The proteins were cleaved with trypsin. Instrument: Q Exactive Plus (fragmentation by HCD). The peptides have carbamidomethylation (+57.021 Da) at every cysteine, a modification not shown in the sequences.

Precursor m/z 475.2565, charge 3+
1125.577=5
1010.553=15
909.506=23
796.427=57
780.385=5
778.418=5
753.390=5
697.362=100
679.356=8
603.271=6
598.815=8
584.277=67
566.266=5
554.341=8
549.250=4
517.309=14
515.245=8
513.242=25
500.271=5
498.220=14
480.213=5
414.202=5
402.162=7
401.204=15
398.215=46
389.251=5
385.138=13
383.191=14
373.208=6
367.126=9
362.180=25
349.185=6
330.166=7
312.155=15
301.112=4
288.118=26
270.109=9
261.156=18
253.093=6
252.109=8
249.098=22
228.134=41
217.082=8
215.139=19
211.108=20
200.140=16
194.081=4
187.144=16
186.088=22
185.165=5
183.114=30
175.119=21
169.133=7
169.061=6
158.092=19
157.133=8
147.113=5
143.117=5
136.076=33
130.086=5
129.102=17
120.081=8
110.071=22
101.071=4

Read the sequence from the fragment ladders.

With m/z 475.2565 and charge 3+, the precursor has a neutral mass of 1422.748 Da.

Starting from water plus a proton (19.018), the y series reads from the C-terminus:
y1 147.113: +128.095 = K
y2 261.156: +114.043 = N
y3 398.215: +137.059 = H
y4 513.242: +115.027 = D
y5 584.277: +71.035 = A
y6 697.362: +113.085 = L/I
y7 796.427: +99.065 = V
y8 909.506: +113.079 = L/I
y9 1010.553: +101.047 = T
y10 1125.577: +115.024 = D
Last y ion to whole peptide (MH+): 298.18 = a gap (residues unknown)

The b-ion series, read from the N-terminus, with a start of 1.007 (one proton):
b2 228.134: +227.127 = a gap (could be A + R, or L/I + N, or Q + V, in either order)
b ion 414.202: +186.068 = a gap (could be W, or A + D, or E + G, in either order)
b ion 515.245: +101.043 = T

b 228.134 plus y 1125.577 differs from the neutral mass plus two protons by 71.05 = A

These steps get as far as <227.127>ADTLVLADHNK, leaving the gaps open. L = Leu or Ile.

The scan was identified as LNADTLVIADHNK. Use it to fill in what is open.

- LN: calculated 227.127, observed 227.127
Total: 1422.747 Da calculated, 1422.748 Da from the precursor.

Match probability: 0.99
Interpreted peaks:
immonium H 110.071
y1-H2O 129.102
y1-NH3 130.086
y1 147.113
int(NA-CO) 158.092
int(NA) 186.088
int(TL-CO) 187.144
a2 200.140
b2-NH3 211.108
int(TL) 215.139
int(DT) 217.082
b2 228.134
int(HN) 252.109
int(DH) 253.093
y2 261.156
int(ADT-H2O) 270.109
int(ADT) 288.118
int(NAD) 301.112
int(DTL-H2O) 312.155
int(DTL) 330.166
y6^2 349.185
y3 398.215
int(ADTL) 401.204
int(NADT) 402.162
b4 414.202
b5-NH3 498.220
y4 513.242
b5 515.245
y5-H2O 566.266
y5 584.277
y11^2 598.815
y6-H2O 679.356
y6 697.362
y7-H2O 778.418
y7 796.427
y8 909.506
y9 1010.553
y10 1125.577